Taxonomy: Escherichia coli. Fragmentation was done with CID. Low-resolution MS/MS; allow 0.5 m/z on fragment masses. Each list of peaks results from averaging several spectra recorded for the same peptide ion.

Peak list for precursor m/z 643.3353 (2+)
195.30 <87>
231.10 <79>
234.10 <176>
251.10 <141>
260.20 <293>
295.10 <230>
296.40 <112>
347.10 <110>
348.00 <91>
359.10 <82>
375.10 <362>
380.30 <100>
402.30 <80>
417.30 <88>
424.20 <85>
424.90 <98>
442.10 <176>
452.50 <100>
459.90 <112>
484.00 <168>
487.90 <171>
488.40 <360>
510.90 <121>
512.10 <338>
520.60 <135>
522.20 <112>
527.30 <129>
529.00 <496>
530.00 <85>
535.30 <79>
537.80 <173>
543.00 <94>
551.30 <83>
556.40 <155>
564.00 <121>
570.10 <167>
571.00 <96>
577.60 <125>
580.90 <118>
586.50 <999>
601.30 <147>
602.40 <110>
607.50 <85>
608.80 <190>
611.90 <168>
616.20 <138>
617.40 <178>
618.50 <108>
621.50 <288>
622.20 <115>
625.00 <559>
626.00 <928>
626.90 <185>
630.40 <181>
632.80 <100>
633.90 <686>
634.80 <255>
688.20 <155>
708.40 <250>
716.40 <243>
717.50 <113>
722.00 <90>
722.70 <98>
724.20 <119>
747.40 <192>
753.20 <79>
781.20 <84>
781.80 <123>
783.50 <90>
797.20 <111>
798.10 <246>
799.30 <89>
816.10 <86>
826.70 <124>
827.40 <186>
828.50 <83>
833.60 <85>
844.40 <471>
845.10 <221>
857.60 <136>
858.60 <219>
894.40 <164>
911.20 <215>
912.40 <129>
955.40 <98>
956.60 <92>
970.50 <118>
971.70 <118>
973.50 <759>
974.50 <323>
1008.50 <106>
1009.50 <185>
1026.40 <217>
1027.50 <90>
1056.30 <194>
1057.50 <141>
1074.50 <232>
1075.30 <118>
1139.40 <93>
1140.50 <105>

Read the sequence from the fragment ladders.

In neutral form, the 2+ precursor at m/z 643.3353 has a mass of 1284.656 Da.

y ions: C-terminus first, starting mass water plus a proton (19.018):
y2 260.20: +241.18 = possibly K/Q + L/I
y3 375.10: +114.90 = D
y4 488.40: +113.30 = L/I
y5 601.30: +112.90 = L/I
y6 716.40: +115.10 = D
y7 844.40: +128.00 = K/Q
y8 973.50: +129.10 = E
y9 1074.50: +101.00 = T
What remains between the final y ion and the whole peptide (MH+)? 211.16 = possibly N + P

b-ion ladder, read starting at the N-terminus, from a single proton (1.007):
b? 442.10: +441.09 = an unassigned stretch
b? 570.10: +128.00 = K/Q
b? 1026.40: +456.30 = an unassigned stretch
b? 1139.40: +113.00 = L/I
Spacing between the final b ion and MH+ minus water: 128.25 = K/Q

That gives <211.16>TE(K/Q)DLLDL(K/Q); these steps do not settle the rest. I and L are not distinguished.

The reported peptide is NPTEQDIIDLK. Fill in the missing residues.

NP accounts for the 211.16 gap (calc. 211.096).
Total: 1284.656 Da calculated, 1284.656 Da from the precursor.

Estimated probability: 99%
Peak assignments: 260.20 [y2], 375.10 [y3], 488.40 [y4], 601.30 [y5], 716.40 [y6], 844.40 [y7], 973.50 [y8], 1074.50 [y9], 586.50 [y10(2+)], 442.10 [b4], 570.10 [b5], 1026.40 [b9], 1139.40 [b10], 295.10 [b3-H2O], 424.20 [b4-H2O], 894.40 [b8-NH3], 633.90 [precursor-H2O(2+)], 717.50 [y6+i], 974.50 [y8+i], 1027.50 [b9+i], 1075.30 [y9+i]